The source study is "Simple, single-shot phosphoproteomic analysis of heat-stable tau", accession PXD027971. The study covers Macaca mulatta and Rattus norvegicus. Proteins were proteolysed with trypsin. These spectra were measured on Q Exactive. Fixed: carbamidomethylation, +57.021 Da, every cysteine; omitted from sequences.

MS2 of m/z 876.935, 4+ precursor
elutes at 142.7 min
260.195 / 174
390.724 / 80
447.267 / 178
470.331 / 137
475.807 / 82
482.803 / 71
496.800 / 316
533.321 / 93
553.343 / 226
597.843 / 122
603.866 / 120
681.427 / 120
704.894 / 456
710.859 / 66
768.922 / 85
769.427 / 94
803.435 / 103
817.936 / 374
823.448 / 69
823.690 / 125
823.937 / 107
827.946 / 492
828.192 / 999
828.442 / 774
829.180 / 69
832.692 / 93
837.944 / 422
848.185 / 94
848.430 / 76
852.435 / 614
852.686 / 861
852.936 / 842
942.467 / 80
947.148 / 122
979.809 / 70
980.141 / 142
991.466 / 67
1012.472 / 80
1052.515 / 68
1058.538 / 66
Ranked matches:
  RRPTPATLVLTSDQS[Phospho]S[Phospho]PEVDEDRIPNPLLK, 0.65
  RRPTPATLVLTS[Phospho]DQSS[Phospho]PEVDEDRIPNPLLK, 0.30
From protein: Protein phosphatase 1 regulatory subunit 1A (Ppp1r1a, P19103)
Position in protein: 32-61
Protein's organism: Rattus norvegicus
Precursor neutral mass: 3503.711 Da
Explained peaks, taking the likeliest candidate: 260.195 (y2); 390.724 (b7(2+)); 447.267 (b8(2+)); 470.331 (y4); 475.807 (y8(2+)); 496.800 (b9(2+)); 533.321 (y9(2+)); 553.343 (b10(2+)); 597.843 (y10(2+)); 603.866 (b11(2+)); 681.427 (y6); 704.894 (b13(2+)); 768.922 (b14(2+)); 769.427 (b14(2+) 13C); 803.435 (b15-98(2+)); 817.936 (y14(2+))